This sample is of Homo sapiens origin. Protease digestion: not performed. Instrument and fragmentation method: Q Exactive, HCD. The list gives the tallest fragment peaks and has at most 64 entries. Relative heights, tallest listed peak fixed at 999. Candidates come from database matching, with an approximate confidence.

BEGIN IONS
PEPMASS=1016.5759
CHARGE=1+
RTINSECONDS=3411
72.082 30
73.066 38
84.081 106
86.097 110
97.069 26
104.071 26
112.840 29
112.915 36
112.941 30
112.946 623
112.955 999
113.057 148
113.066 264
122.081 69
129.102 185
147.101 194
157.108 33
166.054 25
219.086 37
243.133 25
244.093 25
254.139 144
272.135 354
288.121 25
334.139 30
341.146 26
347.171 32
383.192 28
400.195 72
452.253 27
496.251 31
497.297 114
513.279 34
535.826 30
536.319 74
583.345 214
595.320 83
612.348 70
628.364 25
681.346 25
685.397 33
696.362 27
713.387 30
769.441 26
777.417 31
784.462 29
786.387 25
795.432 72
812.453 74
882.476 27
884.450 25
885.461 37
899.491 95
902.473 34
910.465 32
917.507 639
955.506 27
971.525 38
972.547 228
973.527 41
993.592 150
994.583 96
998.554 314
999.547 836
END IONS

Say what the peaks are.
272.135 b2 +RD, 400.195 b3 +Q, 513.279 b4 +I, 612.348 b5 +V, 713.387 b6 +T, 812.453 b7 +V, 899.491 b8 +S, 496.251 b4-NH3, 595.320 b5-NH3, 696.362 b6-NH3, 795.432 b7-NH3, 882.476 b8-NH3, 685.397 a6, 998.554 p-H2O, 999.547 p-NH3, 72.082 V immonium, 86.097 L/I immonium

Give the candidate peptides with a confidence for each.
RDQIVTVSV, secure, 99%

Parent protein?
Endogenous retrovirus group K member 21 Env polyprotein (ERVK-21, P61565), residues 690 to 698; number of other genes with the same peptide: 7.

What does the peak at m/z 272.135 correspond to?
That's b2 at m/z 272.135, in other words the first 2 residues (RD), charge 1+.

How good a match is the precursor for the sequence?
+2.4 ppm, based on a calculated m/z of 1016.5735.

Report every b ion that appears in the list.
b2, b3, b4, b5, b6, b7 and b8.